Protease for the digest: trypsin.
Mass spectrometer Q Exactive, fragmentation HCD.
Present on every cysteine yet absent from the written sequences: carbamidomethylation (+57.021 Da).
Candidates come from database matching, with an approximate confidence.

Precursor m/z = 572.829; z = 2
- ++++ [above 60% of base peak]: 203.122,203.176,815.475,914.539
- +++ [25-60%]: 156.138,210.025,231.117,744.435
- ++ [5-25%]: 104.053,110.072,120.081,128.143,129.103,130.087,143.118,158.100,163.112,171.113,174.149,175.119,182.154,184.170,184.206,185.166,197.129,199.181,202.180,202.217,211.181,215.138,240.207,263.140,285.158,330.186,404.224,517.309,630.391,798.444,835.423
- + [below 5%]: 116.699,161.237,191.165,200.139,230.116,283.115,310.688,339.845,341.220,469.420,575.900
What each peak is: 175.119 -> y_1 +R; 404.224 -> y_3 +QT; 517.309 -> y_4 +L; 630.391 -> y_5 +L; 744.435 -> y_6 +N; 815.475 -> y_7 +A; 914.539 -> y_8 +V; 231.117 -> b_2 +MV; 330.186 -> b_3 +V; 798.444 -> y_7-NH3; 203.122 -> a_2; 143.118 -> int VA-CO; 171.113 -> int VA; 285.158 -> int VAN; 341.220 -> int NLL; 104.053 -> immonium M
Potential peptides:
1. MVVANLLQTR: confident, 99%
Calculated monoisotopic mass: 1143.6434 Da
Share of listed intensity explained: 50%
Cleavages seen: 7 of 9
Measured neutral mass: 1143.643 Da
Residues the ladder does not order: M1-V2, Q8-T9